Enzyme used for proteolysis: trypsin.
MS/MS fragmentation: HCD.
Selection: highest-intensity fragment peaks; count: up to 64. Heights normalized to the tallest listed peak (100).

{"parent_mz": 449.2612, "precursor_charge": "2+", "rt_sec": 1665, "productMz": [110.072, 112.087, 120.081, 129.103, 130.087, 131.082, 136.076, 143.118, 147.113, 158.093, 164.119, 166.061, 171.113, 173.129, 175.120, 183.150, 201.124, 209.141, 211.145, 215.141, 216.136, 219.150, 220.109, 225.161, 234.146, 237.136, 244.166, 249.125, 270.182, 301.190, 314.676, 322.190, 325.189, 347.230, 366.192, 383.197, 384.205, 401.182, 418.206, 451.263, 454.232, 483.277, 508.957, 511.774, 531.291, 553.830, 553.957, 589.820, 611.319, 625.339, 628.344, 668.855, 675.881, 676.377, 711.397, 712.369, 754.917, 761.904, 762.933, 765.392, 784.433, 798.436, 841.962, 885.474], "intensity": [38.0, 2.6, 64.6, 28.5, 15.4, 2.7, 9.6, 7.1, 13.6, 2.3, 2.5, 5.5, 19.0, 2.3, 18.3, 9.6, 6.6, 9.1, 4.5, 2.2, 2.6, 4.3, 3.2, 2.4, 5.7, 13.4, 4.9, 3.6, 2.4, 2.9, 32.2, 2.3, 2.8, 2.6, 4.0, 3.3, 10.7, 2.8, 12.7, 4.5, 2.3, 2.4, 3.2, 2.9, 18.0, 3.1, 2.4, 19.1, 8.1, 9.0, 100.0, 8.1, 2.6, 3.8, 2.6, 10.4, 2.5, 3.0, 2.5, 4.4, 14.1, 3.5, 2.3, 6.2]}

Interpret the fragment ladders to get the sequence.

Precursor record: m/z 449.2612 | charge 2+ | neutral mass 896.508 Da.

Starting from water plus a proton (19.018), the y series reads from the C-terminus:
y1 175.120: +156.102 = R
y3 418.206: +243.086 = maybe D + Q, or E + N, or G + W; order not shown
y4 531.291: +113.085 = L/I
y5 628.344: +97.053 = P
y 784.433: +156.089 = maybe R, or G + V; order not shown
Last y -> MH+ (whole peptide): 113.08 = L/I

b fragments, read from the N-terminus, starting with one proton (1.007):
b2 171.113: +170.106 = maybe A + V, or G + L/I; order not shown
b3 270.182: +99.069 = V

Given the precursor mass, the b ion at 171.113 and the y ion at 784.433 break bonds that are 57.02 apart: G

The steps fix LGVPL<gap 243.086>R, where a mass stands for residues that they leave open. I and L are not distinguished.

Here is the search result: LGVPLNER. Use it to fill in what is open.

243.086 Da is NE, whose residues add up to 243.086.
Total: 896.508 Da calculated, 896.508 Da from the precursor.

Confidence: high, 99%
Interpreted peaks: immonium R-NH3 = 112.087, a_2 = 143.118, y_1-NH3 = 158.093, b_2 = 171.113, y_1 = 175.120, b_3 = 270.182, y_5++ = 314.676, internal-PLN = 325.189, y_7-NH3++ = 384.205, y_3-NH3 = 401.182, y_3 = 418.206, internal-PLNE = 454.232, y_4 = 531.291, y_5-NH3 = 611.319, y_5 = 628.344, y_7 = 784.433